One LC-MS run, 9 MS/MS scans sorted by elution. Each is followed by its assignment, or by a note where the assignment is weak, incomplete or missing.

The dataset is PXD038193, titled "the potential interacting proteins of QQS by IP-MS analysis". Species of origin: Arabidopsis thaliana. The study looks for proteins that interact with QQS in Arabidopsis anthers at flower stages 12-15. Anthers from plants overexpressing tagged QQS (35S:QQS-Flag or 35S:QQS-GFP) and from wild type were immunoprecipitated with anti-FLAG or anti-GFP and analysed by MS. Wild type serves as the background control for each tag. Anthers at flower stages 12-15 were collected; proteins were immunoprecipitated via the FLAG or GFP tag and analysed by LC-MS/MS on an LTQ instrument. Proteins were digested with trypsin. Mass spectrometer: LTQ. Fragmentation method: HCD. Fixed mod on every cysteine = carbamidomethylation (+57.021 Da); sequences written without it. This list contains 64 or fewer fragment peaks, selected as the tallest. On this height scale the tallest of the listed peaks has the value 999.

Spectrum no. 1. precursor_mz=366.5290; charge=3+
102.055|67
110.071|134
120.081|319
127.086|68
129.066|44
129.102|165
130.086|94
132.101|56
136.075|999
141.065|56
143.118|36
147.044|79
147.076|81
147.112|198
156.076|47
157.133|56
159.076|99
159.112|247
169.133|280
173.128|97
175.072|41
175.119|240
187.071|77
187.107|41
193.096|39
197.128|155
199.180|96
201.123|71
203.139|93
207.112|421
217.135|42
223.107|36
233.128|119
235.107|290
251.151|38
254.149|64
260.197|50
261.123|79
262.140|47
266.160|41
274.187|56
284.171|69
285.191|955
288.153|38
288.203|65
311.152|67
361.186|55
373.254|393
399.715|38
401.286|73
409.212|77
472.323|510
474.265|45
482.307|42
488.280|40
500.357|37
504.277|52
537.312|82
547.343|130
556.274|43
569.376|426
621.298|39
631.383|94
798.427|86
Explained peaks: imm E (102.06), imm H (110.07), imm F (120.08), y(1)-H2O (129.10), y(1)-NH3 (130.09), a(2) (143.12), y(1) (147.11), y(2)-H2O (266.16), y(2) (284.17), y(8)^2 (399.72), y(5) (537.31), y(8) (798.43)
Match: IGEGGFGPVHK (likely); LGEGGFGPVHK (long shot)

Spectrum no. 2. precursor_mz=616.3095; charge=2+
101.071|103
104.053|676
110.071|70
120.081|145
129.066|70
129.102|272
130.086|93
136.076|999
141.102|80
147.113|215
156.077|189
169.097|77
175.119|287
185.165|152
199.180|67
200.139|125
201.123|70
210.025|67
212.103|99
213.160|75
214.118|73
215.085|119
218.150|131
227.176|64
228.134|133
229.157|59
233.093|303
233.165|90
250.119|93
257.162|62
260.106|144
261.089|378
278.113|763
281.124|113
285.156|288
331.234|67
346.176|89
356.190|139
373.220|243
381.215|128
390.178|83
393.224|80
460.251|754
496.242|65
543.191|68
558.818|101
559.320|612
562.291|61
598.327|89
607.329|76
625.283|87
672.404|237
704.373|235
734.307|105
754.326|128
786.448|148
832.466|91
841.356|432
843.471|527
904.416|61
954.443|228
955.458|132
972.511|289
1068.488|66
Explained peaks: a(2) (101.07), imm M (104.05), b(2) (129.07), y(1) (175.12), b(3) (260.11), GNL internal (285.16), y(3)-NH3 (356.19), y(3) (373.22), y(4) (460.25), b(6)-NH3 (543.19), y(5) (559.32), y(6) (672.40), y(7) (786.45), y(8) (843.47), y(9) (972.51)
Match: GAMEGNLVSPTR (near certain)
Probable co-eluting peptide: YNISEEDYAK, charge 2, m/z 616.28; its peaks: y(1) (147.11), y(2) (218.15), b(2) (278.11), y(3) (381.22), y(4) (496.24), y(5) (625.28), y(6) (754.33), y(7) (841.36), y(8) (954.44), y(9) (1068.49)

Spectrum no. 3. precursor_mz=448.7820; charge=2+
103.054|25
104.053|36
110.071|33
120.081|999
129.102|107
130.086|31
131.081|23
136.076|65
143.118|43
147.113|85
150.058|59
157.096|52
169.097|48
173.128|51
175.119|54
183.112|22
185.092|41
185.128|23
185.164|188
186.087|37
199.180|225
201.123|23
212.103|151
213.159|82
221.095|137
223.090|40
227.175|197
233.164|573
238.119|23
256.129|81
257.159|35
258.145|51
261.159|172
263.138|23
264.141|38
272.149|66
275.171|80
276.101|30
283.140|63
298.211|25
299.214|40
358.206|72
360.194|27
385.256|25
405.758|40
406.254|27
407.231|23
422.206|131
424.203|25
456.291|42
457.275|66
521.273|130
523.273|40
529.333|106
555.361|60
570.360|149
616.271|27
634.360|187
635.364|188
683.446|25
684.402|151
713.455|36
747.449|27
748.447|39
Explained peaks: y(1) (175.12), a(2) (185.16), b(2) (213.16), y(3) (385.26), y(4) (456.29), y(5) (555.36), y(6) (684.40)
Match: VIEVAPIR (very likely)

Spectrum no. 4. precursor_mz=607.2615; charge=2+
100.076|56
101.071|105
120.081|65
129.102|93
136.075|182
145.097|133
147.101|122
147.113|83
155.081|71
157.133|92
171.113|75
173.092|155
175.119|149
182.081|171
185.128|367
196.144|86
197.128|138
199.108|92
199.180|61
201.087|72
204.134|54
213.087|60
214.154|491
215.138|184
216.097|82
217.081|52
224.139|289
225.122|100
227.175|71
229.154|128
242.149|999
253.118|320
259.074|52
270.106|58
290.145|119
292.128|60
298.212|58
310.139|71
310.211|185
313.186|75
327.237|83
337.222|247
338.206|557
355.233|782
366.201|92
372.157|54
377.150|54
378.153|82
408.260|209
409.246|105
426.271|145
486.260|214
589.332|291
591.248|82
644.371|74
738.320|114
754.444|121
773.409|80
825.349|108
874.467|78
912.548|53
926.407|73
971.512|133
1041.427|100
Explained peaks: imm F (120.08), a(2) (145.10), b(2)-H2O (155.08), b(2) (173.09), y(1) (175.12), b(3)-H2O (270.11), y(2) (290.15), y(4) (591.25), y(5) (738.32), y(6) (825.35), y(7) (926.41), y(8) (1041.43)
Match: ATDTSFWDDR (very likely)

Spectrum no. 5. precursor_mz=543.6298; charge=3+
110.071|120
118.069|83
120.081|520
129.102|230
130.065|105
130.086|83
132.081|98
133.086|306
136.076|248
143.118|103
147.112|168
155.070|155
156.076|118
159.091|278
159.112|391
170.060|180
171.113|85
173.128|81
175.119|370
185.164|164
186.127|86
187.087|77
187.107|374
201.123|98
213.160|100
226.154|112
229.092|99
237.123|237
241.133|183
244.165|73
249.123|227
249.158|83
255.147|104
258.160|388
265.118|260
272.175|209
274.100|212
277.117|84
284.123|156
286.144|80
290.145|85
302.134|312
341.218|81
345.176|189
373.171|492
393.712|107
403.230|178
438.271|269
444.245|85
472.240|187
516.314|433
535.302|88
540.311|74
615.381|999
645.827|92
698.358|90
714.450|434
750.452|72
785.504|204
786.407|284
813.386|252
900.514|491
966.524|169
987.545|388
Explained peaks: y(1)-H2O (129.10), y(1)-NH3 (130.09), imm Y (136.08), y(1) (147.11), imm W (159.09), y(3)^2 (171.11), y(2)-H2O (226.15), y(2) (244.17), a(2) (258.16), y(3) (341.22), y(4) (438.27), y(10)^2 (540.31), y(7) (750.45), y(9) (966.52)
Match: WVTYITDSPKPPPK (near certain)
Probable co-eluting peptide: VSDAVVLIDR, charge 2, m/z 543.81; its peaks: y(1) (175.12), b(2) (187.11), y(2) (290.15), b(3) (302.13), b(4) (373.17), y(3) (403.23), b(5) (472.24), y(4) (516.31), y(5) (615.38), y(6) (714.45), y(8) (900.51), y(9) (987.55)

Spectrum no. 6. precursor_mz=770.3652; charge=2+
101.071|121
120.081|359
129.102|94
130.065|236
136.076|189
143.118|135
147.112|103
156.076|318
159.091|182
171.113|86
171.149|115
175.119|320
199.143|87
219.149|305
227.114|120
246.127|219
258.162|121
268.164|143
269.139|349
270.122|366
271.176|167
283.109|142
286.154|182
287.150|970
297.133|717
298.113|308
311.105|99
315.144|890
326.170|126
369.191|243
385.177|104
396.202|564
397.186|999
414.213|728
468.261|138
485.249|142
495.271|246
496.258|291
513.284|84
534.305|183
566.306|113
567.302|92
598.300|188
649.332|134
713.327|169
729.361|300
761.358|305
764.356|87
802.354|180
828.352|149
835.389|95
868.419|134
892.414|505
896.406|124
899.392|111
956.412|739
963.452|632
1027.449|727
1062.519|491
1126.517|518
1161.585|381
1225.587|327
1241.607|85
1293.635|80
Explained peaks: a(1) (101.07), imm Y (136.08), VA-CO internal (143.12), imm W (159.09), VA internal (171.11), VV-CO internal (171.15), y(1) (175.12), VV internal (199.14), y(2)-NH3 (271.18), M[Oxidation]Y-CO internal (283.11), WV internal (286.15), a(2) (287.15), b(2)-H2O (297.13), M[Oxidation]Y internal (311.11), b(2) (315.14), b(3)-H2O (396.20), b(3)-NH3 (397.19), b(3) (414.21), b(4)-H2O (495.27), b(4)-NH3 (496.26), b(4) (513.28), y(4)-CH4SO (534.31), b(5)-H2O (566.31), y(4) (598.30), y(5)-CH4SO (649.33), y(5) (713.33), precursor-H2O^2 (761.36), y(6)-CH4SO (764.36), y(6) (828.35), y(7)-CH4SO (835.39), y(8)-CH4SO (892.41), y(7) (899.39), y(8) (956.41), y(9)-CH4SO (963.45), y(9) (1027.45), y(10)-CH4SO (1062.52), y(10) (1126.52), y(11)-CH4SO (1161.59), y(11) (1225.59)
Match: QWVVAGADDM[Oxidation]YIR (near certain)

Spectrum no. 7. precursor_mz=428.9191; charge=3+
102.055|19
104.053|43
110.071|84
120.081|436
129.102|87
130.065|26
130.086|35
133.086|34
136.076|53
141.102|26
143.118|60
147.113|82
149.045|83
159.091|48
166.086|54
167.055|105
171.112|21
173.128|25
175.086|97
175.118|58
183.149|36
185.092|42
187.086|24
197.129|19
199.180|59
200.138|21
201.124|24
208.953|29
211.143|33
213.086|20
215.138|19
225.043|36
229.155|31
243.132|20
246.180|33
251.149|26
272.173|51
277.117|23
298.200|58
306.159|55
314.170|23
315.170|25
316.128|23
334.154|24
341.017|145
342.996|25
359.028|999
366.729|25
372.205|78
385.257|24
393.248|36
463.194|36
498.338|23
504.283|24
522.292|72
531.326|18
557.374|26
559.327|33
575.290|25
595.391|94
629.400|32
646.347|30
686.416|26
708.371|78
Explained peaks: imm H (110.07), y(1) (175.12), a(2) (185.09), b(2) (213.09), y(2) (272.17), y(5)^2 (298.20), y(6)^2 (366.73), y(3) (385.26), y(4) (498.34), y(5) (595.39)
Match: DPNLLHPLIPR (very likely)

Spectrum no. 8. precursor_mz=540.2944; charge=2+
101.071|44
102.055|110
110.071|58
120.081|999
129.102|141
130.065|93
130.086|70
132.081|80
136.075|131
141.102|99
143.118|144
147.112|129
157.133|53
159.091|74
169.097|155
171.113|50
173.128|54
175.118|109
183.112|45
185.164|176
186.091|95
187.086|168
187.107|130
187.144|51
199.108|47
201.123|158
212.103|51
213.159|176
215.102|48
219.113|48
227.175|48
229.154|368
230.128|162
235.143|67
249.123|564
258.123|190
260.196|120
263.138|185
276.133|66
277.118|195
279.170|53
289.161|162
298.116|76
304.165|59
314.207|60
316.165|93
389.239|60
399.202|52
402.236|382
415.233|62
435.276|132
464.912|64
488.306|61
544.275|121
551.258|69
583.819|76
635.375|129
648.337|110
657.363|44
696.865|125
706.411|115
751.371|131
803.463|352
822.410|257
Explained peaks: imm E (102.06), imm F (120.08), y(1)-H2O (129.10), y(1)-NH3 (130.09), y(1) (147.11), a(2) (249.12), y(2) (260.20), b(2) (277.12), PAF internal (316.17), y(3) (389.24), y(7)^2 (402.24), PAFV internal (415.23), y(4) (488.31), PAFVE internal (544.28), y(5) (635.38), PAFVEL internal (657.36), y(6) (706.41), y(7) (803.46)
Match: FEPAFVELK (near certain)

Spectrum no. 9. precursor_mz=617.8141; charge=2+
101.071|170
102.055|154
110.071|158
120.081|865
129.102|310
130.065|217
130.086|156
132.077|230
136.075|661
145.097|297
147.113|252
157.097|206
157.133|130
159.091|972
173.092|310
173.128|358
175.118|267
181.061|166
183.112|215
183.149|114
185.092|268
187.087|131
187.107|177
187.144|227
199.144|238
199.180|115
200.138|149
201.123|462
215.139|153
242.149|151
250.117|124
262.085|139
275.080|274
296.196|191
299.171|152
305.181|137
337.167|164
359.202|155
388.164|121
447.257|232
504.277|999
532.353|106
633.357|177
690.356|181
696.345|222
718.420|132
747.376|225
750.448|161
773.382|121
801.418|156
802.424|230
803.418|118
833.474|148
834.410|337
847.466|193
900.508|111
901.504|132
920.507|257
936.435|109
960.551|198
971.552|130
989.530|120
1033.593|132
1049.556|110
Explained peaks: imm E (102.06), imm F (120.08), y(1) (175.12), b(2) (275.08), y(3) (359.20), b(3) (388.16), y(6) (718.42), y(7) (847.47), y(8) (960.55)
Match: NCLEVFLPSR (very likely)